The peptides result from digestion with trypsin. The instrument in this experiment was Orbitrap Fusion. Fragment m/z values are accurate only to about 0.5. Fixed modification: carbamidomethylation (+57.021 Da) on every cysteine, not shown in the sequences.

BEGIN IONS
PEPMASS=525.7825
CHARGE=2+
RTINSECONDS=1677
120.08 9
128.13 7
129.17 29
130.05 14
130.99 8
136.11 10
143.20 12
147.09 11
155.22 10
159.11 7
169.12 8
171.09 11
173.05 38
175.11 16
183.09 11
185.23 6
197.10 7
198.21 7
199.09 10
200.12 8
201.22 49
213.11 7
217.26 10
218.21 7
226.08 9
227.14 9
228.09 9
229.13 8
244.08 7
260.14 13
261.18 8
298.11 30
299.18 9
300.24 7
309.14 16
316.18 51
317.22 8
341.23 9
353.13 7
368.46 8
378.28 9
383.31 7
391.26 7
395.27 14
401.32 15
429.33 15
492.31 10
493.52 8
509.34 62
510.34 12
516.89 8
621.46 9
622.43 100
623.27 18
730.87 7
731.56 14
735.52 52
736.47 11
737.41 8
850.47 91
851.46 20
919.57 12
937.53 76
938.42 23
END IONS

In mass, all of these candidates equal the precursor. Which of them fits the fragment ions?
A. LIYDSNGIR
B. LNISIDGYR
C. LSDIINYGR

C = LSDIINYGR.

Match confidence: near certain
Peaks accounted for: 136.11 is Imm-Y; 173.05 is a2; 175.11 is y1; 183.09 is b2-H2O; 201.22 is b2; 298.11 is b3-H2O; 316.18 is b3; 368.46 is y6 2+; 378.28 is y3-NH3; 395.27 is y3; 401.32 is a4; 429.33 is b4; 492.31 is y4-NH3; 509.34 is y4; 510.34 is y4 isotope; 516.89 is precursor-H2O 2+; 622.43 is y5; 623.27 is y5 isotope; 735.52 is y6; 736.47 is y6 isotope; 850.47 is y7; 851.46 is y7 isotope; 919.57 is y8-H2O; 937.53 is y8; 938.42 is y8 isotope